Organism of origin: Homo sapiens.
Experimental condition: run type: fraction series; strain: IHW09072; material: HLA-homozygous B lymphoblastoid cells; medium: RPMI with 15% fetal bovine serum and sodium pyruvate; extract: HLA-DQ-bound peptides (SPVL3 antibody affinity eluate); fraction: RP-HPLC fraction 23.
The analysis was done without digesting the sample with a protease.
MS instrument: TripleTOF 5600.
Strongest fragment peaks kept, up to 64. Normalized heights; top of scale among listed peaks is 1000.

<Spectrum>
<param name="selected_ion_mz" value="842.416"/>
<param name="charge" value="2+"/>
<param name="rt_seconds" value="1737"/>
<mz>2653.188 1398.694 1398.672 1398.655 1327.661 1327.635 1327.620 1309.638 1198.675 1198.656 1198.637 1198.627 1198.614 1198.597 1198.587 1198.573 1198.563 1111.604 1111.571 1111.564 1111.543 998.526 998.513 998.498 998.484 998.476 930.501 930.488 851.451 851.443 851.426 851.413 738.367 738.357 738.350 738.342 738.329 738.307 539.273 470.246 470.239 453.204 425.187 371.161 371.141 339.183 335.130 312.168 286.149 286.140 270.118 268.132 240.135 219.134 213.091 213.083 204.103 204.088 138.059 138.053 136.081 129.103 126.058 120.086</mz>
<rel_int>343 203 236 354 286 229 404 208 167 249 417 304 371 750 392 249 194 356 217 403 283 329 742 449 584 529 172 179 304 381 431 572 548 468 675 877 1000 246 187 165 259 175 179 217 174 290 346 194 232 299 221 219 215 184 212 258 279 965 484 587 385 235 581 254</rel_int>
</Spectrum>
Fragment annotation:
mz,ion
268.132,b3-H2O
286.140,b3
738.342,y6
851.426,y7
998.498,y8
1111.571,y9
1198.614,y10
1309.638,y11-H2O
1327.661,y11
1398.694,y12
Top hit: EGVAESLFLPRTDYS (confidence 0.98)
Mods: none
Formula: C75H114N18O26
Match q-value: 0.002
Protein match: HLA class II histocompatibility antigen, DP alpha 1 chain (HLA-DPA1, P20036)
Protein's organism: Homo sapiens
Measured neutral mass: 1682.817 Da